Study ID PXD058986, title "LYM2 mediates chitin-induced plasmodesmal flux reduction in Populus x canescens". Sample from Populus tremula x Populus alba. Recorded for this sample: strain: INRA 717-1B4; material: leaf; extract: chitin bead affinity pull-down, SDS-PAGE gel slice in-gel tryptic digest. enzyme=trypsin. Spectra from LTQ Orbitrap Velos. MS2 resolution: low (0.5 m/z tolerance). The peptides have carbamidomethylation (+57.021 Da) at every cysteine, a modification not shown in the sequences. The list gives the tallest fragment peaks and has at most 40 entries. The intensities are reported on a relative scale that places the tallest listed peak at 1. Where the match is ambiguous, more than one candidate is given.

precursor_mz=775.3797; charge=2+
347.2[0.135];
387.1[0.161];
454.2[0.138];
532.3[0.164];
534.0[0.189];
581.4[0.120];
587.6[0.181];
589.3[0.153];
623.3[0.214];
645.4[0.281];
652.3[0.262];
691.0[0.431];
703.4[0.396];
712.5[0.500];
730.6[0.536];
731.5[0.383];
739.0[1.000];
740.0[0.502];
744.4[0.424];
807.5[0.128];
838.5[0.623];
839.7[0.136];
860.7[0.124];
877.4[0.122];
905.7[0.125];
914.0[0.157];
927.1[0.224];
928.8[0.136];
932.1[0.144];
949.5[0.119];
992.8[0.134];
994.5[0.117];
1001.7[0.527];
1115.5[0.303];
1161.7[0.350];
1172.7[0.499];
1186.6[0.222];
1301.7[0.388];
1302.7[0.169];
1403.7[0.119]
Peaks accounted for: 347.2 [y3], 532.3 [b5-NH3], 623.3 [y5], 712.5 [b6], 838.5 [y7], 839.7 [y7 M+1], 1001.7 [y8], 1115.5 [y9], 1172.7 [y10], 1186.6 [b10-NH3], 1301.7 [y11], 1302.7 [y11 M+1], 1403.7 [b12]
Possible sequences: {"TFEGNYSQYIISK": 0.99}
Modified residues: none
Formula: C71H104N16O23
Mass error: -0.8 ppm
Explained intensity: 36%
Bonds covered: 8 of 12
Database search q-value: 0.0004
Observed mass: 1548.745 Da